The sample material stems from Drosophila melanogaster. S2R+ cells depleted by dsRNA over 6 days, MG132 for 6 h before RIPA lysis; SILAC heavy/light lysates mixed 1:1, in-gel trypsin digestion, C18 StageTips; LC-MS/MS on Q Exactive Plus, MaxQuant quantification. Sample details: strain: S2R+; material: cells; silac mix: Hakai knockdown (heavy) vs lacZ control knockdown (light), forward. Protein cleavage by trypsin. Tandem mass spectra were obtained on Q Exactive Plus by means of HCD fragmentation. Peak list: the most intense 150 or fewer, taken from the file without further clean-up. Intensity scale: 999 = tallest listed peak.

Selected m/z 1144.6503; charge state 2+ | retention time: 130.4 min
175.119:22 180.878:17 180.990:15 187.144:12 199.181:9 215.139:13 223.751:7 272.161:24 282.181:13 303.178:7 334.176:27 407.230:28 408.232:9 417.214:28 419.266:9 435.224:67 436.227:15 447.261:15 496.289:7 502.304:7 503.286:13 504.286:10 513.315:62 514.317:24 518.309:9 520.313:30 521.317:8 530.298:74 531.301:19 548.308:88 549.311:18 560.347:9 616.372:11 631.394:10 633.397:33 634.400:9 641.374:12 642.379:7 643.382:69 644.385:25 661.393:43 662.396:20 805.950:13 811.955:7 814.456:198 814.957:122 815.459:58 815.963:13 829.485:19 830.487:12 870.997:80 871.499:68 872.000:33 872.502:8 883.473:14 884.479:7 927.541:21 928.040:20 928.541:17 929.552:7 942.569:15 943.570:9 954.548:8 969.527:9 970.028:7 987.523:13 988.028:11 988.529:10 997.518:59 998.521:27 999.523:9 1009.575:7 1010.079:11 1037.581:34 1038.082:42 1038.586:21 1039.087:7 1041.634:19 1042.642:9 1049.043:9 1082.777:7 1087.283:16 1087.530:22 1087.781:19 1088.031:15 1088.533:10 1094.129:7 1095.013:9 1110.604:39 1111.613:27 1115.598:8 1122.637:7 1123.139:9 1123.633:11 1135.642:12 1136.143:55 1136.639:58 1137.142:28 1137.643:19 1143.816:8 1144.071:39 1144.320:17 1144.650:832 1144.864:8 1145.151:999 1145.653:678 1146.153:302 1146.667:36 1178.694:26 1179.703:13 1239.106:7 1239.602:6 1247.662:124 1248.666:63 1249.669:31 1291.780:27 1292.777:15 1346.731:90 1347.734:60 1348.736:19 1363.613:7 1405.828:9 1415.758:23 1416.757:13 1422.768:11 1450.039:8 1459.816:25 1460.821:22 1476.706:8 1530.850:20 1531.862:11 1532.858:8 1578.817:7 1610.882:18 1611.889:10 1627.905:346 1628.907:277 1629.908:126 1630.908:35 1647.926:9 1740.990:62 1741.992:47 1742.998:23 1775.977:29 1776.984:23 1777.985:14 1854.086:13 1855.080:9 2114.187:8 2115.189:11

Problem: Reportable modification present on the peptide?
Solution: No modification to report.

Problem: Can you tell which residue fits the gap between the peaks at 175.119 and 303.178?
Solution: Gap 128.059: glutamine (Q), residue mass 128.059.

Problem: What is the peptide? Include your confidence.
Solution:
#1 TLGYILPAIVHINNQQPLQR | 99%

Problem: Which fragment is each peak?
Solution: 1145.151: parent++ iso1 | 1144.650: parent++ | 1145.653: parent++ iso2 | 1627.905: y14 | 1146.153: parent++ iso3 | 1628.907: y14 iso1 | 814.456: y14++ | 1629.908: y14 iso2 | 1247.662: y10 | 814.957: y14++ iso1 | 1346.731: y11 | 548.308: b5 | 870.997: y15++ | 530.298: b5-H2O | 643.382: b6-H2O | 871.499: y15++ iso1 | 435.224: b4 | 1248.666: y10 iso1 | 1740.990: y15 | 513.315: y4 | 1347.734: y11 iso1 | 997.518: y8 | 1136.639: parent-NH3++ iso1 | 815.459: y14++ iso2 | 1136.143: parent-NH3++ | 1741.992: y15 iso1 | 661.393: b6 | 1038.082: y18++ iso1 | 1110.604: y9 | 1630.908: y14 iso3 | 1037.581: y18++ | 633.397: a6 | 872.000: y15++ iso2 | 1249.669: y10 iso2 | 520.313: a5 | 1775.977: b16 | 417.214: b4-H2O | 407.230: a4 | 1137.142: parent-NH3++ iso2 | 1111.613: y9 iso1 | 334.176: internal LGY | 998.521: y8 iso1 | 1291.780: b12 | 1178.694: b11 | 1459.816: y12 | 644.385: b6-H2O iso1 | 514.317: y4 iso1 | 272.161: b3 | 1742.998: y15 iso2 | 1776.984: b16 iso1 | 175.119: y1 | 1460.821: y12 iso1 | 1038.586: y18++ iso2 | 927.541: y16++ | 1530.850: y13 | 662.396: b6 iso1 | 928.040: y16++ iso1 | 1348.736: y11 iso2 | 531.301: b5-H2O iso1 | 1041.634: b10 | 829.485: b8 | 1137.643: parent-NH3++ iso3 | 549.311: b5 iso1 | 1610.882: y14-NH3 | 928.541: y16++ iso2 | 436.227: b4 iso1 | 942.569: b9 | 447.261: internal LGYI | 1292.777: b12 iso1 | 1777.985: b16 iso2 | 883.473: y7 | 1854.086: y16 | 1179.703: b11 iso1 | 805.950: y14-NH3++ | 282.181: internal LPA | 215.139: b2 | 815.963: y14++ iso3 | 641.374: y5 | 187.144: a2 | 830.487: b8 iso1 | 1135.642: parent-H2O++ | 1531.862: y13 iso1 | 2115.189: b19 iso1 | 1611.889: y14-NH3 iso1 | 631.394: internal PAIVHI | 943.570: b9 iso1 | 408.232: a4 iso1 | 1855.080: y16 iso1 | 1405.828: b13 | 1647.926: b15 | 1042.642: b10 iso1 | 634.400: a6 iso1 | 999.523: y8 iso2 | 518.309: internal PAIVH | 521.317: a5 iso1 | 1532.858: y13 iso2 | 2114.187: b19 | 872.502: y15++ iso3 | 303.178: y2 | 496.289: y4-NH3 | 1039.087: y18++ iso3 | 884.479: y7 iso1 | 1094.129: y19++ | 642.379: y5 iso1

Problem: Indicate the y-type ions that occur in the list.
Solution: y1, y2, y4, y5, y7, y8, y9, y10, y11, y12, y13, y14, y15, y16, y18 and y19.

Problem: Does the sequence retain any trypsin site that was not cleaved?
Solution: Missed sites: 0.

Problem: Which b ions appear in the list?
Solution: b2, b3, b4, b5, b6, b8, b9, b10, b11, b12, b13, b15, b16 and b19.

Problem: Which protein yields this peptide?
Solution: ATP-dependent RNA helicase p62 (Rm62, P19109), residues 332 to 351 (shared; other genes: 1).